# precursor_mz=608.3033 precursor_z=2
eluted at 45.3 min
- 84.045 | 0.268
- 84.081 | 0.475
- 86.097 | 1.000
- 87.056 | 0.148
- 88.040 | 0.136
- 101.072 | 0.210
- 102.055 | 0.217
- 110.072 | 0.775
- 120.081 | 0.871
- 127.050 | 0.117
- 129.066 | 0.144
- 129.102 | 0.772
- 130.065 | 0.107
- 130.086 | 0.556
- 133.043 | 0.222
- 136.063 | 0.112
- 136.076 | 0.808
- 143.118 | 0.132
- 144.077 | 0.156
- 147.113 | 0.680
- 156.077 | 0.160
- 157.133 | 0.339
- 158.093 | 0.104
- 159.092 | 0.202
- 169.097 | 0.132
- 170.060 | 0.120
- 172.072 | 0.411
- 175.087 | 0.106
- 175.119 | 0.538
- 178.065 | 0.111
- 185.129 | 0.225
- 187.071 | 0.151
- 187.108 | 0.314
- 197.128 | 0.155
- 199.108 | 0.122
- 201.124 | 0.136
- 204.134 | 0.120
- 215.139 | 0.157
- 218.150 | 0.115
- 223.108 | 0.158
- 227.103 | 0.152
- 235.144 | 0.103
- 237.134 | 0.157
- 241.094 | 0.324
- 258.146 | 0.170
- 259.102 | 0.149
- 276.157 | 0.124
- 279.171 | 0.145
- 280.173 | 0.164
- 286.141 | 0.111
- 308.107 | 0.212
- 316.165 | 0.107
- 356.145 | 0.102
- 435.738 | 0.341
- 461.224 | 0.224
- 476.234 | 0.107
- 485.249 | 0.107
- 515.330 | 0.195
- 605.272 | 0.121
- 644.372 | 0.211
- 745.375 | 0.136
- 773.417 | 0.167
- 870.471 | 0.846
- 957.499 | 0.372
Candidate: NGSSPEELQVR
Probability correct: 99%
Molecular formula: C49H82N16O20
Precursor error: +2.4 ppm
Matched intensity: 35%
Cleavages seen: 7 of 10
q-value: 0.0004
Protein: BRO1 domain-containing protein (ego-2, H8ESG1)
Location: 569-579
Measured neutral mass: 1214.592 Da
Stretches of unproven order: N1-G2, L8-V10
Peak assignments:
* 84.05 = E-H2O immonium
* 86.10 = L/I immonium
* 87.06 = a1+
* 101.07 = Q immonium
* 102.06 = E immonium
* 144.08 = a2+
* 158.09 = y1-NH3+
* 172.07 = b2+
* 175.12 = y1+
* 241.09 = b3-H2O+
* 259.10 = b3+
* 356.15 = int(PEE)
* 435.74 = y7++
* 515.33 = y4+
* 644.37 = y5+
* 773.42 = y6+
* 870.47 = y7+
* 957.50 = y8+

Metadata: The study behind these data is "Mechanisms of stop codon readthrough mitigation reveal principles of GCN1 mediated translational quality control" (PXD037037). Species in the dataset: Caenorhabditis elegans and Homo sapiens. enzyme=trypsin. Acquired on Q Exactive HF with HCD.